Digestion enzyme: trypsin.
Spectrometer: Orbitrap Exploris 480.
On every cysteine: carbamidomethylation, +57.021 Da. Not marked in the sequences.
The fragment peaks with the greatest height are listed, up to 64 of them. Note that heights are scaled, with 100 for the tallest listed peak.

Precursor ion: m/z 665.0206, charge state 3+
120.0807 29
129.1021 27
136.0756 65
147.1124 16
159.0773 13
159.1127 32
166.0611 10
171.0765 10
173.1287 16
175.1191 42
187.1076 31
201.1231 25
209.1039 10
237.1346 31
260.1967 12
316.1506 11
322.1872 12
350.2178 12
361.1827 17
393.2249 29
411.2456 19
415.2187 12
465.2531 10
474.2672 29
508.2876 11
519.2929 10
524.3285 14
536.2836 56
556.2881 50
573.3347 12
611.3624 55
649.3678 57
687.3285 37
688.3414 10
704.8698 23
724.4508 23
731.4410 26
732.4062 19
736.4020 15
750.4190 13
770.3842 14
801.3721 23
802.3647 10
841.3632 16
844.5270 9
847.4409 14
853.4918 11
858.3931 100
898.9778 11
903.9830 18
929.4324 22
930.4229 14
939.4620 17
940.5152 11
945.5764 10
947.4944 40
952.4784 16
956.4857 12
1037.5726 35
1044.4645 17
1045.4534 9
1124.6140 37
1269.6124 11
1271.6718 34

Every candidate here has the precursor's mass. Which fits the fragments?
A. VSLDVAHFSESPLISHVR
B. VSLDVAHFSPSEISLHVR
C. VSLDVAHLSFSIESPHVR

Answer B: VSLDVAHFSPSEISLHVR.

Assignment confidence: very high
Explained peaks:
ion	m/z
y5+	611.3624
y1+	175.1191
y17++	947.4944
y10+	1124.6140
y9+	1037.5726
y11+	1271.6718
a2+	159.1127
b2+	187.1076
immonium F	120.0807
y6+	724.4508
y12++	704.8698
y3+	411.2456
y16++	903.9830
y4+	524.3285
y15++	847.4409
b9+	956.4857
b4+	415.2187
SLD internal	316.1506
y8+	940.5152
y7+	853.4918
b12+	1269.6124
y9++	519.2929
Apparently also in the isolation window: VHLDAITSDNAGNMYAFR [z=3] - b2+ 237.1346, y2+ 322.1872, b3+ 350.2178, y3+ 393.2249, b5+ 536.2836, y4+ 556.2881, b6+ 649.3678, y5+ 687.3285, b7+ 750.4190, y6+ 801.3721, y7+ 858.3931, y8+ 929.4324, b9+ 952.4784